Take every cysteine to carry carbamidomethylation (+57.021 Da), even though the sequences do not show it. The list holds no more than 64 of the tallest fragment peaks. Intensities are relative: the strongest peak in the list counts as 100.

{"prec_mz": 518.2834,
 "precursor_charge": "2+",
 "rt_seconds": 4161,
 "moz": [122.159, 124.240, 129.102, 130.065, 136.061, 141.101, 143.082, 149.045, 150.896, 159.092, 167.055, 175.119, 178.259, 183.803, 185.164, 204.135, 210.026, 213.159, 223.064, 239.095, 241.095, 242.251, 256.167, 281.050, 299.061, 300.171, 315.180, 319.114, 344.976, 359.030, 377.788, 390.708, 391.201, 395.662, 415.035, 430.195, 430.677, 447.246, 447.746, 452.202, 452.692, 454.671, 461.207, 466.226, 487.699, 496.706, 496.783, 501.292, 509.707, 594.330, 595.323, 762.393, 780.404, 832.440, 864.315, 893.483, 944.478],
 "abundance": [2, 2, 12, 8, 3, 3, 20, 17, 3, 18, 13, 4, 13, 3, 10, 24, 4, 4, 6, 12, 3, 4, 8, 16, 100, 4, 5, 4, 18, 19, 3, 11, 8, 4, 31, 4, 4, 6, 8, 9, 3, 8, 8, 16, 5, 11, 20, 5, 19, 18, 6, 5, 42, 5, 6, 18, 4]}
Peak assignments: 780.404 -> y6, 204.135 -> y2, 143.082 -> b1, 893.483 -> y7, 159.092 -> Imm-W, 594.330 -> y5, 466.226 -> y4, 129.102 -> y1-H2O, 390.708 -> y6++, 391.201 -> internal KFD, 256.167 -> b2, 447.246 -> y7++, 832.440 -> b6, 762.393 -> y6-H2O
Best candidate: [Carbamyl]-VLWKFDGK - favoured

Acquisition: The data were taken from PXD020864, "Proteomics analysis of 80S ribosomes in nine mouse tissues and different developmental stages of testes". Species sampled: Mus musculus. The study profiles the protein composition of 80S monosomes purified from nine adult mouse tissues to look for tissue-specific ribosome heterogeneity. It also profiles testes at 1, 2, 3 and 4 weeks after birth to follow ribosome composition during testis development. Conditions of this sample: material: liver; time: adult; extract: 80S ribosome (monosome) proteins. The protease used was trypsin. Instrument = Orbitrap Fusion Lumos; fragmentation = HCD.